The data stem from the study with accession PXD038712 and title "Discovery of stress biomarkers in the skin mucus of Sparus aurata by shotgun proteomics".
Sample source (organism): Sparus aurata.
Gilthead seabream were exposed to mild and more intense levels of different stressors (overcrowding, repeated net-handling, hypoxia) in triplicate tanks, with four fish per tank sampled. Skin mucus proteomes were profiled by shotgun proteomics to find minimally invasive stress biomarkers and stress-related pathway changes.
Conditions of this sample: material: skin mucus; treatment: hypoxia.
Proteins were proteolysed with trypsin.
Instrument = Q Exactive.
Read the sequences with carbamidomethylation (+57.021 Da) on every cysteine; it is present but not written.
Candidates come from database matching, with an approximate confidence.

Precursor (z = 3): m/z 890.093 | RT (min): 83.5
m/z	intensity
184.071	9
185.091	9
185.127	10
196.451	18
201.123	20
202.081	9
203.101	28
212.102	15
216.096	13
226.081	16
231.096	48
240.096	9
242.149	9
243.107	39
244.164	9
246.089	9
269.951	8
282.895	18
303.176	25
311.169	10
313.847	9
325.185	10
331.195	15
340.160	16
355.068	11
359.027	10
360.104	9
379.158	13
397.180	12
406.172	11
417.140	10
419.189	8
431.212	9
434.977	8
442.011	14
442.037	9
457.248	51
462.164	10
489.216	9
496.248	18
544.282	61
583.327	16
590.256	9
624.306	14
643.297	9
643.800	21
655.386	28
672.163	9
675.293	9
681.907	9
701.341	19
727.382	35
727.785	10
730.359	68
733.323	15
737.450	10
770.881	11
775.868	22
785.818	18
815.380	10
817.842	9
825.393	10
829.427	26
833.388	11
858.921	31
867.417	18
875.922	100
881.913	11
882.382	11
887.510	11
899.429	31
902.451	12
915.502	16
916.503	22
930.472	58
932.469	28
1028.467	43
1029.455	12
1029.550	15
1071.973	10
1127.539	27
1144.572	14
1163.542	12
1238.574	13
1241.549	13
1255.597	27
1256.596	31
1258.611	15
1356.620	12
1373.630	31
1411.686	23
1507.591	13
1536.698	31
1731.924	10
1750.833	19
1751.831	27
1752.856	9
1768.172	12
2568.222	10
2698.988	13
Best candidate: TELSNMEIPNQGVQVEGDGSSHAIR (0.90)
Elemental formula: C109H178N34O42S | Theoretical neutral mass: 2667.2559 Da | Intensity explained: 33% | Bond coverage: 11 of 24 | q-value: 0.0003 | Protein: Mediator of RNA polymerase II transcription subunit 14 (MED14, A0A671XWN0) | Species: Sparus aurata | Stretches of unproven order: T1-E2, L3-S4, N5-E7, P9-Q11, G12-V13, G17-D18, G19-S20, S21-R25
Marked peaks: [(583.327, "y5"), (727.382, "y7"), (899.429, "y9"), (1028.467, "y10"), (1127.539, "y11"), (1255.597, "y12"), (1411.686, "y14"), (1750.833, "y17"), (875.922, "y17++"), (932.469, "y18++"), (231.096, "b2"), (431.212, "b4"), (1238.574, "y12-NH3"), (867.417, "y17-NH3++"), (1751.831, "b16-H2O"), (203.101, "a2"), (325.185, "internal IPN"), (340.160, "internal PNQ"), (397.180, "internal PNQG"), (462.164, "internal SNME"), (496.248, "internal PNQGV"), (624.306, "internal PNQGVQ"), (1256.596, "y12 iso1")]